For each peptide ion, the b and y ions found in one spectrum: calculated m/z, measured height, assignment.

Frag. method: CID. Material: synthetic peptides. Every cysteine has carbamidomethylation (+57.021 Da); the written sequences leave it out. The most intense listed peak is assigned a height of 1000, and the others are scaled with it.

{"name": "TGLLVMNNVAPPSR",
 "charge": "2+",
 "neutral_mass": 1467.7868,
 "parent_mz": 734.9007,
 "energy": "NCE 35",
 "peaks": [[272.160, 20, "b3"], [359.204, 20, "y3"], [385.245, 20, "b4"], [456.257, 1000, "y4"], [484.313, 40, "b5"], [527.294, 160, "y5"], [599.324, 20, "y11++"], [615.353, 20, "b6"], [626.362, 20, "y6"], [740.405, 10, "y7"], [854.448, 60, "y8"], [942.508, 80, "b9"], [985.488, 140, "y9"], [1013.545, 540, "b10"], [1084.557, 60, "y10"], [1294.682, 10, "b13"]]}

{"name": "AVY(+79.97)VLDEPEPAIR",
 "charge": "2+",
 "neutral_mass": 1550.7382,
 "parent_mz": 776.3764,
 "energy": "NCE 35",
 "peaks": [[288.203, 40, "y2"], [359.240, 20, "y3"], [406.219, 10, "y7++"], [414.142, 210, "b3"], [456.293, 290, "y4"], [463.733, 10, "y8++"], [513.211, 190, "b4"], [520.275, 20, "y9++"], [569.809, 40, "y10++"], [585.336, 30, "y5"], [626.295, 280, "b5"], [682.388, 1000, "y6"], [691.324, 140, "y11++"], [741.322, 340, "b6"], [811.431, 260, "y7"], [870.365, 530, "b7"], [926.458, 380, "y8"], [967.417, 30, "b8"], [1039.542, 220, "y9"], [1096.460, 150, "b9"], [1138.610, 220, "y10"], [1193.513, 10, "b10"], [1264.550, 40, "b11"], [1377.634, 140, "b12"], [1381.640, 20, "y11"]]}

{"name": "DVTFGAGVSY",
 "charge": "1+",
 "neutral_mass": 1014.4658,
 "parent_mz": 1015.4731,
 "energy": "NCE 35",
 "peaks": [[496.240, 20, "y5"], [553.262, 110, "y6"], [591.277, 100, "b6"], [648.299, 180, "b7"], [700.330, 150, "y7"], [747.367, 1000, "b8"], [801.378, 130, "y8"], [834.399, 490, "b9"]]}

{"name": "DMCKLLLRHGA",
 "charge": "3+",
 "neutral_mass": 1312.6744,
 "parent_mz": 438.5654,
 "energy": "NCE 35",
 "peaks": [[147.076, 39, "y2"], [220.622, 26, "y4++"], [247.075, 52, "b2"], [277.164, 65, "y5++"], [284.135, 52, "y3"], [324.646, 13, "b5++"], [333.706, 78, "y6++"], [381.188, 52, "b6++"], [390.248, 195, "y7++"], [407.105, 130, "b3"], [440.236, 26, "y4"], [454.295, 221, "y8++"], [515.780, 52, "b8++"], [534.311, 1000, "y9++"], [535.200, 844, "b4"], [553.320, 338, "y5"], [584.310, 390, "b9++"], [599.831, 65, "y10++"], [612.821, 78, "b10++"], [648.284, 104, "b5"], [666.405, 117, "y6"], [761.368, 39, "b6"], [779.489, 78, "y7"]]}

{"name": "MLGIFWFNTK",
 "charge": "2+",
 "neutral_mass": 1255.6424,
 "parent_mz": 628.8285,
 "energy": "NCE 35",
 "peaks": [[245.132, 150, "b2"], [302.153, 190, "b3"], [362.203, 60, "y3"], [415.237, 200, "b4"], [421.713, 10, "y6++"], [506.766, 30, "y8++"], [509.272, 130, "y4"], [562.306, 120, "b5"], [563.308, 90, "y9++"], [695.351, 280, "y5"], [748.385, 80, "b6"], [842.420, 1000, "y6"], [895.453, 50, "b7"], [955.504, 70, "y7"], [1009.496, 10, "b8"], [1012.525, 620, "y8"], [1110.544, 30, "b9"], [1125.609, 30, "y9"]]}